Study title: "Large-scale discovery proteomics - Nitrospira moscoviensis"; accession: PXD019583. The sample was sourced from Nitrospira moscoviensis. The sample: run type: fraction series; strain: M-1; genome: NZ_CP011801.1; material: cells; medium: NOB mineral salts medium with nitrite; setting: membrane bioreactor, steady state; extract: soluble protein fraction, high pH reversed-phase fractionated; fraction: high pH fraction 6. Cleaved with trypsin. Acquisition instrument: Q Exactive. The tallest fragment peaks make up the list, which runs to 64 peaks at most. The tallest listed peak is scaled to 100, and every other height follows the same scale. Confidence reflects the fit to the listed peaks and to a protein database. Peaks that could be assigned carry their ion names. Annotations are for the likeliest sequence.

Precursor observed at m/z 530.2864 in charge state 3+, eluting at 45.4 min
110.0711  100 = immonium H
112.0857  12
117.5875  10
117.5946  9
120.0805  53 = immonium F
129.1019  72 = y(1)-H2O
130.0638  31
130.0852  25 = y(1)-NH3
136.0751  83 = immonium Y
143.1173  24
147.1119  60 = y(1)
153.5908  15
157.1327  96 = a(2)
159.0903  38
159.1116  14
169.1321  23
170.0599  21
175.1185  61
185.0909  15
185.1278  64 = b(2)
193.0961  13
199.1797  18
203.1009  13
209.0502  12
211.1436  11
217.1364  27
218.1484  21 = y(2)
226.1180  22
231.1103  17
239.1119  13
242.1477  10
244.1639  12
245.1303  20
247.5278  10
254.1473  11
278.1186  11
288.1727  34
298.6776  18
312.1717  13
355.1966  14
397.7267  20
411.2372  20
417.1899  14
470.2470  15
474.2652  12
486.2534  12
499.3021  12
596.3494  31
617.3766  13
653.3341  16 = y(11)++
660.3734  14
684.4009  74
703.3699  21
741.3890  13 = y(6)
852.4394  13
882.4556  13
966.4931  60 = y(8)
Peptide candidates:
- LAVTTHPQFVNYAK - probable
PTMs: none; Chemical formula: C74H113N19O20; Calculated mass: 1587.8409 Da; Taxon: Nitrospira moscoviensis; Precursor neutral mass: 1587.837 Da; Order not fixed by the main ion series: L1-A2, T4-H6, P7-Q8, F9-Y12